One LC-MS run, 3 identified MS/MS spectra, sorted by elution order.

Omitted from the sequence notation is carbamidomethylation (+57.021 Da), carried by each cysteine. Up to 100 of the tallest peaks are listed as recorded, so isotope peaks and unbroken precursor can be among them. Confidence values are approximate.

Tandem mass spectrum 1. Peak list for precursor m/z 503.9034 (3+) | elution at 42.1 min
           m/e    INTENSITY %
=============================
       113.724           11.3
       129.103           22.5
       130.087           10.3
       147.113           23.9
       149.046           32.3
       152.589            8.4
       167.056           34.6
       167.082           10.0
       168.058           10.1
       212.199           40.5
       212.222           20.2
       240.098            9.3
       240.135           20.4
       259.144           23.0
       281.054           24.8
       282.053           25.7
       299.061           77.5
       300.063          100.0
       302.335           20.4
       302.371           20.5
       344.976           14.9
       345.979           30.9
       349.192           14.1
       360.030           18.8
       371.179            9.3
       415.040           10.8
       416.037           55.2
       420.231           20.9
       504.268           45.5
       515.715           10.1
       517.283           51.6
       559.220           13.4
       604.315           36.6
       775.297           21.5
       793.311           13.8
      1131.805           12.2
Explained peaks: y1 147.113; y3 349.192; y4 420.231; y5 517.283; y5^2 259.144; y6 604.315; b7 793.311; y1-H2O 129.103; y1-NH3 130.087; b5-H2O 559.220; b7-H2O 775.297; int PAA 240.135; int PAAM 371.179
Match: EM[Oxidation]KGDTDISPAAMK
ID confidence: 0.90
Formula: C61H104N16O24S2
Theoretical neutral mass: 1508.6851 Da
Cleavages seen: 6 of 13

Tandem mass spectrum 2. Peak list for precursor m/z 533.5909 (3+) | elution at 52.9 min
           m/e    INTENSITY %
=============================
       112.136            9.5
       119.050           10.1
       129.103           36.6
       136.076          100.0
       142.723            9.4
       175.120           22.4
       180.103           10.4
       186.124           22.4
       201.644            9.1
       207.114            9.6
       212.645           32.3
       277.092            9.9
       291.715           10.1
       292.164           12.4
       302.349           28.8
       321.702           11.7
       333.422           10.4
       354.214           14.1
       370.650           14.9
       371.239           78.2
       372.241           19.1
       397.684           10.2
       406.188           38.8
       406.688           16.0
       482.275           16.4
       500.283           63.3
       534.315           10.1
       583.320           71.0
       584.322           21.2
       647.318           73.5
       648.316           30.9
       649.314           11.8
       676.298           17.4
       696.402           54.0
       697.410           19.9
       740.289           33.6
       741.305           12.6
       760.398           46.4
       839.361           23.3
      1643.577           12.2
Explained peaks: y1 175.120; y3 371.239; y3^2 186.124; y4 500.283; y5 647.318; y6 760.398; b6 740.289; b6^2 370.650; b7 839.361; y3-NH3 354.214; y4-H2O 482.275; y5-CH4SO 583.320; y6-CH4SO 696.402; b6-CH4SO 676.298; immonium Y 136.076; y3 iso1 372.241; y5-CH4SO iso1 584.322; y5 iso1 648.316; y5 iso2 649.314; y6-CH4SO iso1 697.410
Match: YGKEM[Oxidation]DVLM[Oxidation]EPVR
ID confidence: 0.99
Formula: C68H111N17O23S2
Theoretical neutral mass: 1597.7480 Da
Cleavages seen: 6 of 12

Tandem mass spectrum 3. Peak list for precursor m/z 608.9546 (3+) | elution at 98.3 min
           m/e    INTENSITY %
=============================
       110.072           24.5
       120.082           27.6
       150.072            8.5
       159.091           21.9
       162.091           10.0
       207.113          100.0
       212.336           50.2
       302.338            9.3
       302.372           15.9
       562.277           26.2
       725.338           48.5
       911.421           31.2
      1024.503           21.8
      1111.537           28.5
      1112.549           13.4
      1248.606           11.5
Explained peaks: y4 562.277; y5 725.338; y6 911.421; y7 1024.503; y8 1111.537; y9 1248.606; a2 207.113; immonium H 110.072; immonium F 120.082; immonium W 159.091; y8 iso1 1112.549
Match: SFNDLHSLWYNCLR
ID confidence: 0.90
Formula: C82H117N23O23S
Theoretical neutral mass: 1823.8413 Da
Cleavages seen: 6 of 13

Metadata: Organism: Saccharomyces cerevisiae. Complexome profiling of yeast mitochondria: digitonin-solubilised mitochondrial protein assemblies were separated by blue native gel electrophoresis, the gel lane was cryo-sliced into 0.3 mm slices and each slice was analysed by quantitative LC-MS to build abundance-mass profiles for the mitochondrial proteome. The profiles were used to find assemblies and quality-control factors at the protein import gate. Sample details: material: isolated mitochondria; extract: digitonin-solubilised protein complexes, blue native gel slice; fraction: gel slice 113. Peptides were generated by digestion with trypsin. Note that the instrument was Orbitrap Exploris 480.